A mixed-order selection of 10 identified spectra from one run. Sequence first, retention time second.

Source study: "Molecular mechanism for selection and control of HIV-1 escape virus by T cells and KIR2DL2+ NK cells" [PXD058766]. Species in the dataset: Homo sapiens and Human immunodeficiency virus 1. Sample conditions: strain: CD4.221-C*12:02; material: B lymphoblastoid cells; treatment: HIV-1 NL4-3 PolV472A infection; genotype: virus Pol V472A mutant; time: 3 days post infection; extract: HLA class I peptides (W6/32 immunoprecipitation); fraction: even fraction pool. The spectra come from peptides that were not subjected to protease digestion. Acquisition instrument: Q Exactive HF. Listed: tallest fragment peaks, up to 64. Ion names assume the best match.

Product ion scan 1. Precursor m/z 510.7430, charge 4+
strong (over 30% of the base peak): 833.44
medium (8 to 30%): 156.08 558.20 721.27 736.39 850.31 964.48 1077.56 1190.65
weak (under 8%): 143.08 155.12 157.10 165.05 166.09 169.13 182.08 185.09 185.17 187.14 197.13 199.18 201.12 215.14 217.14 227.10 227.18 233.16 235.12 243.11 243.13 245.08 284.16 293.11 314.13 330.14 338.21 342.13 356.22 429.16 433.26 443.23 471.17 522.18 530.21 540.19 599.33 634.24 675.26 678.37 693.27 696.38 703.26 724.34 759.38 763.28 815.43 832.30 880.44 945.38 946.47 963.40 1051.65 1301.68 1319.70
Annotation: 156.08: y1, 243.11: y2, 330.14: y3, 443.23: y4, 599.33: y5, 736.39: y6, 833.44: y7, 964.48: y8, 1077.56: y9, 1190.65: y10, 1319.70: y11, 185.09: b2, 314.13: b3, 429.16: b4, 558.20: b5, 721.27: b6, 850.31: b7, 963.40: b8, 815.43: y7-H2O, 946.47: y8-H2O, 1301.68: y11-H2O, 540.19: b5-H2O, 703.26: b6-H2O, 832.30: b7-H2O, 945.38: b8-H2O, 157.10: a2, 530.21: a5, 693.27: a6, 199.18: int(LL-CO), 201.12: int(IS), 215.14: int(EL-CO), 227.10: int(PE), 227.18: int(LL), 235.12: int(PH), 243.13: int(EL), 245.08: int(ED), 293.11: int(EY), 338.21: int(ELL-H2O), 342.13: int(PED), 356.22: int(ELL), 471.17: int(PEDE), 634.24: int(PEDEY), 678.37: int(PHRISS), 763.28: int(PEDEYE)
ID: SPEDEYELLMPHRISSH (near certain)
RT: 57.5 min

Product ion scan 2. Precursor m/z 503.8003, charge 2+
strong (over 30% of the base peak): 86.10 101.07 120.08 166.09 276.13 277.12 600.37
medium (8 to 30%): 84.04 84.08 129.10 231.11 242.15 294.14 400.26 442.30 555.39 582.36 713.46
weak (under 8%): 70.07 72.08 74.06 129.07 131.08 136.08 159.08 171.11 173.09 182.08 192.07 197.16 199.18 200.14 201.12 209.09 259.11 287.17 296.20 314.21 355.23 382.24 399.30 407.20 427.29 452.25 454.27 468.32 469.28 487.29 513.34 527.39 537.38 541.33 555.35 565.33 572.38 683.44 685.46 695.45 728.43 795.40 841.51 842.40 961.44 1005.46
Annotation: 166.09: y1, 294.14: y2, 159.08: b2, 287.17: b3, 400.26: b4, 487.29: b5, 600.37: b6, 713.46: b7, 841.51: b8, 276.13: y2-H2O, 277.12: y2-NH3, 382.24: b4-H2O, 469.28: b5-H2O, 582.36: b6-H2O, 695.45: b7-H2O, 131.08: a2, 572.38: a6, 685.46: a7, 200.14: int(AK), 201.12: int(LS), 242.15: int(IQ), 296.20: int(LSL-H2O), 314.21: int(LSL), 355.23: int(LIQ), 427.29: int(LSLI), 442.30: int(KLSL), 84.04: immonium Q-NH3, 84.08: immonium K-NH3, 86.10: immonium L/I, 101.07: immonium Q, 120.08: immonium F
ID: SAKLSLIQF (near certain)
RT: 66.3 min

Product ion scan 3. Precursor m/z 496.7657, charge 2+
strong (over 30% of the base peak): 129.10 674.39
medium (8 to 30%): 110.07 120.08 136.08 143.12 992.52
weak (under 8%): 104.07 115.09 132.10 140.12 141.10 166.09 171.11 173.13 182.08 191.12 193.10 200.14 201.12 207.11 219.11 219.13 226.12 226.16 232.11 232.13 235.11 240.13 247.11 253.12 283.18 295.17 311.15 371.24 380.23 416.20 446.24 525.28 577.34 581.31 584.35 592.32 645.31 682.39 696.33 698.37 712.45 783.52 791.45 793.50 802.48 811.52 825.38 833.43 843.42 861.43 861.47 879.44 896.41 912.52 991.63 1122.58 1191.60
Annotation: 132.10: y1, 295.17: y2, 577.34: y5, 674.39: y6, 802.48: y7, 416.20: b4, 698.37: b7, 861.43: b8, 232.13: y4-NH3(2+), 843.42: b8-H2O, 833.43: a8, 992.52: parent, 283.18: int(PGK), 380.23: int(KPPG), 446.24: int(PGKY), 136.08: immonium Y
ID: SCKPPGKYL (near certain)
RT: 35.4 min

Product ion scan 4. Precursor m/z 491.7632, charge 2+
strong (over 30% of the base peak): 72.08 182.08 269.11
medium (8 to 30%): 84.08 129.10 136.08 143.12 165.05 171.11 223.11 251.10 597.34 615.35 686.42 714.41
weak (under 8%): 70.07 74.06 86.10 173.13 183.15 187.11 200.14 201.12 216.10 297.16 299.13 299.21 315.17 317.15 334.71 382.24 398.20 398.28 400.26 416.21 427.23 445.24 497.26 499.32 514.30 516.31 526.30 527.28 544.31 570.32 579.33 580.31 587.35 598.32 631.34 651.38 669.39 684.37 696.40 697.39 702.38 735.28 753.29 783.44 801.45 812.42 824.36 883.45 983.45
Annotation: 182.08: y1, 269.11: y2, 812.42: y7, 883.45: y8, 171.11: b2, 299.21: b3, 400.26: b4, 514.30: b5, 615.35: b6, 714.41: b7, 801.45: b8, 251.10: y2-H2O, 382.24: b4-H2O, 597.34: b6-H2O, 598.32: b6-NH3, 696.40: b7-H2O, 697.39: b7-NH3, 783.44: b8-H2O, 143.12: a2, 587.35: a6, 686.42: a7, 173.13: int(TV-CO), 187.11: int(VS), 200.14: int(AK), 201.12: int(TV), 216.10: int(TN), 297.16: int(NTV-H2O), 299.13: int(TNT-H2O), 315.17: int(NTV), 317.15: int(TNT), 416.21: int(TNTV), 445.24: int(KTNT), 72.08: immonium V, 74.06: immonium T, 84.08: immonium K-NH3, 136.08: immonium Y
ID: VAKTNTVSY (near certain)
RT: 33.6 min

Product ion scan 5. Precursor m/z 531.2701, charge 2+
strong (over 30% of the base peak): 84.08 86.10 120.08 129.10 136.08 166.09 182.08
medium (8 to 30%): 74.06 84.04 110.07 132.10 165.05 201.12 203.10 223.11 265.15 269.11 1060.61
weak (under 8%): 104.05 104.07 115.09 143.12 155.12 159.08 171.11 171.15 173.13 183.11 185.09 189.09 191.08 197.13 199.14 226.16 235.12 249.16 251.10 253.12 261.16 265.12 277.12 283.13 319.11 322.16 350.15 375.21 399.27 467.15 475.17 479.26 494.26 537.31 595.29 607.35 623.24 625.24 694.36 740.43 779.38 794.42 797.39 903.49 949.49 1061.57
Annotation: 166.09: y1, 265.15: y2, 203.10: b2, 494.26: b4, 607.35: b5, 797.39: b7, 185.09: b2-H2O, 779.38: b7-H2O, 74.06: a1, 173.13: int(IS-CO), 183.11: int(IS-H2O), 201.12: int(IS), 84.08: immonium K-NH3, 86.10: immonium L/I, 120.08: immonium F, 136.08: immonium Y
ID: TTKYISCVF (near certain)
RT: 60.3 min

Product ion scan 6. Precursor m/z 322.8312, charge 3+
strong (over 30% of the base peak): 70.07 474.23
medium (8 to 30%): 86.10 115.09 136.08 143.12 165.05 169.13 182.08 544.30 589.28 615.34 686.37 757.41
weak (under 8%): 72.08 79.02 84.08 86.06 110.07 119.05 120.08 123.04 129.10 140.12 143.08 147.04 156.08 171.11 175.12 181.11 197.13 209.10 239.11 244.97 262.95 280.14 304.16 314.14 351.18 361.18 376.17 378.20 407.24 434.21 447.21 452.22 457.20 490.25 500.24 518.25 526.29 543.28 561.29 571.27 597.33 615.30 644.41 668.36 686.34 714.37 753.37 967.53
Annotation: 182.08: y1, 378.20: y3, 753.37: y6, 143.08: b2, 351.18: b4, 452.22: b5, 589.28: b6, 686.34: b7, 434.21: b5-H2O, 571.27: b6-H2O, 115.09: a2, 561.29: a6, 280.14: int(AAH), 376.17: int(HTH), 447.21: int(AHTH), 70.07: immonium P, 72.08: immonium V, 110.07: immonium H, 136.08: immonium Y
ID: AAAHTHPVY (near certain)
RT: 27.9 min

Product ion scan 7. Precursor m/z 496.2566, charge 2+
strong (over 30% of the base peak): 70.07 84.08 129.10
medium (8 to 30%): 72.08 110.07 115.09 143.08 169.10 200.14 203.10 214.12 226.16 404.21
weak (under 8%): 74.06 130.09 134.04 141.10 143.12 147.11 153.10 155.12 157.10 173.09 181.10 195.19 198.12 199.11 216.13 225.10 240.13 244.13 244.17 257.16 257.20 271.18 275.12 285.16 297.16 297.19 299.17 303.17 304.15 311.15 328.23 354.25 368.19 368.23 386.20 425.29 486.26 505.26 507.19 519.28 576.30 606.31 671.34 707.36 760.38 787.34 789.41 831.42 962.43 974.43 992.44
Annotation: 203.10: y2, 304.15: y3, 519.28: y5, 606.31: y6, 707.36: y7, 143.08: b2, 214.12: b3, 285.16: b4, 386.20: b5, 789.41: b9, 760.38: y8-H2O, 831.42: y9-H2O, 368.19: b5-H2O, 671.34: b8-NH3, 115.09: a2, 257.16: a4, 244.13: int(AAT), 303.17: int(SSK), 404.21: int(TSSK), 70.07: immonium P, 74.06: immonium T, 84.08: immonium K-NH3
ID: AAAATSSKTPS (near certain)
RT: 20.5 min

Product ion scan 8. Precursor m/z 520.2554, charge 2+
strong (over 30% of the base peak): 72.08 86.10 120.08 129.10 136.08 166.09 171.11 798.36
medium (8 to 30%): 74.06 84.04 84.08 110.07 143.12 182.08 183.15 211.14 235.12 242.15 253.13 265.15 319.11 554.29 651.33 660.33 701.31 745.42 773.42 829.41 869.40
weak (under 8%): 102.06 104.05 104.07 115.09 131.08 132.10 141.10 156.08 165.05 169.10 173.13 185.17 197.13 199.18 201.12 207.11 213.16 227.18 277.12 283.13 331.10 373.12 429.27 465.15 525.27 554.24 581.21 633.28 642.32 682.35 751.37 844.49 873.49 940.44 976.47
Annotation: 166.09: y1, 554.24: y4, 701.31: y5, 798.36: y6, 869.40: y7, 940.44: y8, 171.11: b2, 242.15: b3, 277.12: y2-H2O, 143.12: a2, 141.10: int(AP-CO), 169.10: int(AP), 633.28: int(PFRCE), 72.08: immonium V, 84.04: immonium E-H2O, 102.06: immonium E, 120.08: immonium F
ID: VAAPFRCEF (near certain)
RT: 62.1 min

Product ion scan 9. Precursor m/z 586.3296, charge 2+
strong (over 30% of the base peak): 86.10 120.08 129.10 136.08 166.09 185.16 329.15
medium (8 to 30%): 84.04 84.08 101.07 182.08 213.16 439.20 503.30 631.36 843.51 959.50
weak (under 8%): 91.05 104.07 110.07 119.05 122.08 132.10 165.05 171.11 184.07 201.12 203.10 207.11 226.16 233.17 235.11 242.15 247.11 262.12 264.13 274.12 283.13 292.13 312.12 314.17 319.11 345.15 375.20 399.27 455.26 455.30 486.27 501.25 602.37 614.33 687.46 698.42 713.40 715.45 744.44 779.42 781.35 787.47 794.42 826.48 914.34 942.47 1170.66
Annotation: 166.09: y1, 329.15: y2, 959.50: y7, 213.16: b2, 455.30: b4, 602.37: b5, 715.45: b6, 843.51: b7, 439.20: y3-H2O, 942.47: y7-NH3, 698.42: b6-NH3, 826.48: b7-NH3, 185.16: a2, 687.46: a6, 242.15: int(IQ), 262.12: int(NF), 264.13: int(QY-CO), 292.13: int(QY), 375.20: int(NFI), 503.30: int(IKNF), 84.04: immonium Q-NH3, 84.08: immonium K-NH3, 86.10: immonium L/I, 101.07: immonium Q, 120.08: immonium F, 136.08: immonium Y
ID: VIKNFIQYF (near certain)
RT: 71.4 min

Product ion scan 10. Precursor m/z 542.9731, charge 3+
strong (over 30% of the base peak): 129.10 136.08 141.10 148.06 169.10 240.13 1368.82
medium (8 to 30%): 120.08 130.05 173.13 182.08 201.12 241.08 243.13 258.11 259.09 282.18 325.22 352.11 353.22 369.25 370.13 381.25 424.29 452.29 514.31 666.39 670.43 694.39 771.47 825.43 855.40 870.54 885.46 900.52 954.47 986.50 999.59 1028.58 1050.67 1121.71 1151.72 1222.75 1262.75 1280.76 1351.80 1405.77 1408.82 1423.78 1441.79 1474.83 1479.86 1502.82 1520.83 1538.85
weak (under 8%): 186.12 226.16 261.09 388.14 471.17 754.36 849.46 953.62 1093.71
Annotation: 148.06: y1, 694.39: y12(2+), 169.10: b2, 240.13: b3, 353.22: b4, 452.29: b5, 1121.71: b11, 1222.75: b12, 1351.80: b13, 1479.86: b14, 130.05: y1-H2O, 258.11: y2-H2O, 259.09: y2-NH3, 388.14: y3-NH3, 1441.79: y13-NH3, 1538.85: y14-NH3, 141.10: a2, 325.22: a4, 424.29: a5, 1093.71: a11, 282.18: int(PAL), 381.25: int(PALV)
ID: APALVSKKLNVTEQE (near certain)
Likely also present: VTKDHIMEI (2+), giving 201.12: b2, 825.43: b7, 885.46: y7, 954.47: b8, 986.50: y8
RT: 43.1 min